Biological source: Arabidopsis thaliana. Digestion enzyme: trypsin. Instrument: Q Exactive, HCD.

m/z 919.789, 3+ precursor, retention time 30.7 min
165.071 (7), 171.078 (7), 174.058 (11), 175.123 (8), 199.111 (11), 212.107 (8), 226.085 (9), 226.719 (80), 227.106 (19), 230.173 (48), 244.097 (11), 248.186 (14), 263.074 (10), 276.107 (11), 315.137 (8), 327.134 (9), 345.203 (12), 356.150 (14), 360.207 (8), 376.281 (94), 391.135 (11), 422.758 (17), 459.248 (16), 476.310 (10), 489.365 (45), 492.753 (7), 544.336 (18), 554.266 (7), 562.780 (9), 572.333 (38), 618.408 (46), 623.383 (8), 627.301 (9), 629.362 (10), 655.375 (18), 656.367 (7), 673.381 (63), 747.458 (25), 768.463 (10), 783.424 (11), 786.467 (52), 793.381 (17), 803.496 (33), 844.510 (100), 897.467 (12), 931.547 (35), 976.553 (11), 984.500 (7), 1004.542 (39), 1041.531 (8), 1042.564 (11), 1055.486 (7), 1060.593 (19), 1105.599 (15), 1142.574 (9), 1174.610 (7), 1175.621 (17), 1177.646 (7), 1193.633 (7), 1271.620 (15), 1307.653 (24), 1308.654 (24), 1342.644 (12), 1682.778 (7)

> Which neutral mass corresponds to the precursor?
2756.345 Da, obtained as 3 × (m/z − 1.00728).

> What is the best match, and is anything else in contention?
(tmt)-DNLTLW(diox)TSDM(ox)QDESPEEIK(tmt)
Posterior probability: 90%
Alternatives: none found

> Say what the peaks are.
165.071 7 ?
171.078 7 ?
174.058 11 ?
175.123 8 ?
199.111 11 PE-CO internal
212.107 8 ?
226.085 9 ?
226.719 80 ?
227.106 19 PE internal
230.173 48 whole tag
244.097 11 QD internal
248.186 14 ?
263.074 10 DM(ox) internal
276.107 11 M(ox)Q internal
315.137 8 ?
327.134 9 ?
345.203 12 b1
356.150 14 PEE internal
360.207 8 ?
376.281 94 y1
391.135 11 DM(ox)Q internal
422.758 17 y5++
459.248 16 b2
476.310 10 ?
489.365 45 y2
492.753 7 ?
544.336 18 a3
554.266 7 ?
562.780 9 ?
572.333 38 b3
618.408 46 y3
623.383 8 ?
627.301 9 ?
629.362 10 ?
655.375 18 b4-H2O
656.367 7 b4-H2O isotope
673.381 63 b4
747.458 25 y4
768.463 10 b5-H2O
783.424 11 ?
786.467 52 b5
793.381 17 ?
803.496 33 ?
844.510 100 y5
897.467 12 ?
931.547 35 y6
976.553 11 a6
984.500 7 ?
1004.542 39 b6
1041.531 8 ?
1042.564 11 ?
1055.486 7 ?
1060.593 19 y7
1105.599 15 b7
1142.574 9 ?
1174.610 7 b8-H2O
1175.621 17 y8
1177.646 7 ?
1193.633 7 ?
1271.620 15 ?
1307.653 24 b9
1308.654 24 b9 isotope
1342.644 12 ?
1682.778 7 ?

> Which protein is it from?
14-3-3-like protein GF14 phi (GRF4, P46077), residues 235 to 253 (shared; other genes: 2).

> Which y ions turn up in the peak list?
y1, y2, y3, y4, y5, y6, y7 and y8.

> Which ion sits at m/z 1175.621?
Identity of m/z 1175.621: y8 - the last 8 residues (DESPEEIK), charge 1+.

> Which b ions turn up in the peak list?
b1, b2, b3, b4, b5, b6, b7 and b9.